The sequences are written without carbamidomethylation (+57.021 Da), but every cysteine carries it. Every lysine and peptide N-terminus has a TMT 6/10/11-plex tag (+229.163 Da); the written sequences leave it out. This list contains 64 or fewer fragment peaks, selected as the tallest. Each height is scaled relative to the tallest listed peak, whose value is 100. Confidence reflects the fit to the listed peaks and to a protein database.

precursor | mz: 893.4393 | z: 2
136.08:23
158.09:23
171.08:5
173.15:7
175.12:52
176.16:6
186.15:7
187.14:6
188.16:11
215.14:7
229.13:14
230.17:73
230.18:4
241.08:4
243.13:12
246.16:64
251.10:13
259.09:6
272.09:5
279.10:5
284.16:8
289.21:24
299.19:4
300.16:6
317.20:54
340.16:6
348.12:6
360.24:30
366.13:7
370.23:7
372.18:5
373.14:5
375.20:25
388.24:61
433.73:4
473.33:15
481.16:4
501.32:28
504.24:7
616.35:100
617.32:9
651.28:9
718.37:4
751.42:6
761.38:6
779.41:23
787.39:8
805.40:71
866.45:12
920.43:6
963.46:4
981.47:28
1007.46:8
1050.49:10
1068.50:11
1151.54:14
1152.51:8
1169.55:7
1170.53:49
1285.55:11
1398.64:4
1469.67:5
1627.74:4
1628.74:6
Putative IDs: {"SAIDYSDSTLEEAR": 0.99}
Elemental formula: C72[13C]4H121N18[15N]O30 | Mass error: +0.5 ppm | Explained intensity: 91% | Bonds covered: 13 of 13 | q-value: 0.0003 | Precursor neutral mass: 1784.864 Da | Order not shown by the fragments: none
Marked peaks: 136.08 Imm-Y, 158.09 y1-NH3, 175.12 y1, 187.14 internal-TL-CO, 215.14 internal-TL, 229.13 y2-NH3, 230.17 intact tag, 241.08 internal-EE-H2O, 243.13 internal-LE, 246.16 y2, 251.10 internal-YS, 259.09 internal-EE, 279.10 internal-DY, 289.21 a1, 300.16 internal-AID, 317.20 b1, 348.12 internal-DYS-H2O, 360.24 a2, 366.13 internal-DYS, 370.23 b2-H2O, 372.18 internal-LEE, 375.20 y3, 388.24 b2, 473.33 a3, 481.16 internal-DYSD, 501.32 b3, 504.24 y4, 616.35 b4, 617.32 y5, 718.37 y6, 751.42 a5, 779.41 b5, 787.39 y7-H2O, 805.40 y7, 866.45 b6, 920.43 y8, 963.46 b7-H2O, 981.47 b7, 1007.46 y9, 1050.49 b8-H2O, 1068.50 b8, 1151.54 b9-H2O, 1152.51 y10-H2O, 1169.55 b9, 1170.53 y10, 1285.55 y11, 1398.64 y12, 1469.67 y13

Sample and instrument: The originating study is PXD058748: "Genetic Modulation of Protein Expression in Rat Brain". The specimen is from Rattus norvegicus. Recorded for this sample: material: whole brain. Digestion enzyme: trypsin. Setup: Orbitrap Fusion, HCD.